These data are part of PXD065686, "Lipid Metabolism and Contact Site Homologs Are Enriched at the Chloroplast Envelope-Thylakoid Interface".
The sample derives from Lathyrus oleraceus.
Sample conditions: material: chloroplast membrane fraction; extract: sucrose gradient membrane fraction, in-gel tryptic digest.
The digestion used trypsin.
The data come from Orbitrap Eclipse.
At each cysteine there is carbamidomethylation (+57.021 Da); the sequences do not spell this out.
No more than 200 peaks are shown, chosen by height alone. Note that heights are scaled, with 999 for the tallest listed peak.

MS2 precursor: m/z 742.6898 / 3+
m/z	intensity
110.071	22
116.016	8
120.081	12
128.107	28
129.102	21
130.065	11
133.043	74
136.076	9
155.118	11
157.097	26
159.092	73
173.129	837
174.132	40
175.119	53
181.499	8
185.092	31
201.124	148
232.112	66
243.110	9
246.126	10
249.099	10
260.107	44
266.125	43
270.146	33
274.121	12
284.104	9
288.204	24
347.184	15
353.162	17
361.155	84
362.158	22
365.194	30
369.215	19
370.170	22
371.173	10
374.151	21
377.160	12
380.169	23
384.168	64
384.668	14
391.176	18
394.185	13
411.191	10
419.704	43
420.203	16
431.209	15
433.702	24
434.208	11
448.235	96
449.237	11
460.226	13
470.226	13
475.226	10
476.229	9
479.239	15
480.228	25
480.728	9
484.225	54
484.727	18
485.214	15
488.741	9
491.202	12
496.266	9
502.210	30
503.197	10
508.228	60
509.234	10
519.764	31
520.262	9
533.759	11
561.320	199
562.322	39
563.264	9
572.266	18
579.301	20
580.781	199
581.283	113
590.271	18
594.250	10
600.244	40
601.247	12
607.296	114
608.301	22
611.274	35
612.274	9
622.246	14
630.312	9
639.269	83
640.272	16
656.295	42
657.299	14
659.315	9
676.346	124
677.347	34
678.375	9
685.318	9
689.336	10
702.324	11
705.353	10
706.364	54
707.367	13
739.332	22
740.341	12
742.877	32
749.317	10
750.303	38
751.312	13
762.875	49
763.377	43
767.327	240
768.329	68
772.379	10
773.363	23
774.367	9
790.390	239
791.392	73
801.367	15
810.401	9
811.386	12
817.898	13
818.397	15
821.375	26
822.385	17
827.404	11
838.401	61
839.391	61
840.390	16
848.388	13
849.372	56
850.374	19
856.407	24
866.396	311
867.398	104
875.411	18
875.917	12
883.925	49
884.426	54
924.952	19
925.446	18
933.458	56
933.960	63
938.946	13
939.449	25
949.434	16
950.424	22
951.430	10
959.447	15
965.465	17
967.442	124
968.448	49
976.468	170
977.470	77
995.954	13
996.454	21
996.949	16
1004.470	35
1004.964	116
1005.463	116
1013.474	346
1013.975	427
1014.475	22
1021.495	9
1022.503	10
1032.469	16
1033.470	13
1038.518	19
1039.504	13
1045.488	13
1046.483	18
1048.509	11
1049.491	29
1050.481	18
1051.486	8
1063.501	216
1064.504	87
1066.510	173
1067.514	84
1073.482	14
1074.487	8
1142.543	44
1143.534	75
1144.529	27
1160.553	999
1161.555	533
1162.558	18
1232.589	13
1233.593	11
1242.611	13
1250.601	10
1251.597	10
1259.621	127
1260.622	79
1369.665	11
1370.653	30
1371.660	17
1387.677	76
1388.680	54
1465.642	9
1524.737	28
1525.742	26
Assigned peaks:
175.119  y1
288.204  y2
448.235  y3
561.320  y4
676.346  y5
790.390  y6
976.468  y7
488.741  y7(2+)
1063.501  y8
1160.553  y9
580.781  y9(2+)
1259.621  y10
630.312  y10(2+)
1387.677  y11
1524.737  y12
762.875  y12(2+)
883.925  y14(2+)
933.458  y15(2+)
1013.474  y16(2+)
201.124  b2
361.155  b3
460.226  b4
702.324  b6
839.391  b7
967.442  b8
484.225  b8(2+)
1066.510  b9
533.759  b9(2+)
1250.601  b11
431.209  y3-17
659.315  y5-17
772.379  y6-18
773.363  y6-17
959.447  y7-17
480.228  y7-17(2+)
1045.488  y8-18
1046.483  y8-17
1142.543  y9-18
1143.534  y9-17
572.266  y9-17(2+)
1369.665  y11-18
1370.653  y11-17
817.898  y13-18(2+)
875.411  y14-17(2+)
924.952  y15-17(2+)
1004.470  y16-18(2+)
1004.964  y16-17(2+)
821.375  b7-18
411.191  b7-18(2+)
949.434  b8-18
950.424  b8-17
1048.509  b9-18
1049.491  b9-17
1232.589  b11-18
173.129  a2
811.386  a7
939.449  a8
1038.518  a9
157.097  int. PS-28
185.092  int. PS
232.112  int. VC-28
243.110  int. NQ
246.126  int. SW-28
260.107  int. VC
266.125  int. QH
274.121  int. SW
353.162  int. PSW-18
365.194  int. HQV
371.173  int. PSW
374.151  int. CVN
380.169  int. NQH
394.185  int. QHQ
479.239  int. VNQH
485.214  int. PSWN
502.210  int. CVNQ
508.228  int. NQHQ
600.244  int. PSWND
110.071  imm H
133.043  imm C(cam)
159.092  imm W
174.132  a2 iso1
362.158  b3 iso1
449.237  y3 iso1
480.728  y7-17(2+) iso1
484.727  b8(2+) iso1
509.234  int. NQHQ iso1
562.322  y4 iso1
581.283  y9(2+) iso1
601.247  int. PSWND iso1
677.347  y5 iso1
763.377  y12(2+) iso1
774.367  y6-17 iso1
791.392  y6 iso1
818.397  y13-18(2+) iso1
822.385  b7-18 iso1
840.390  b7 iso1
875.917  y14-17(2+) iso1
884.426  y14(2+) iso1
925.446  y15-17(2+) iso1
933.960  y15(2+) iso1
951.430  b8-17 iso1
968.448  b8 iso1
977.470  y7 iso1
1005.463  y16-17(2+) iso1
1013.975  y16(2+) iso1
1014.475  y16(2+) iso2
1064.504  y8 iso1
1067.514  b9 iso1
1144.529  y9-17 iso1
1161.555  y9 iso1
1162.558  y9 iso2
1233.593  b11-18 iso1
1251.597  b11 iso1
1260.622  y10 iso1
1371.660  y11-17 iso1
1388.680  y11 iso1
1525.742  y12 iso1
First choice: TVCVNQHQVPSWNDICLR
Estimated confidence: high, 99%
Mods: only the fixed ones
Chemical formula: C94H148N30O29S2
Calculated monoisotopic mass: 2225.0470 Da
Intensity explained: 78%
Protein: Uncharacterized protein (KIW84_063753, A0A9D4WAC1)
Residues: 94-111
Protein's organism: Pisum sativum
Neutral mass: 2225.048 Da
Residues whose order the peaks leave open: T1-V2, N5-Q6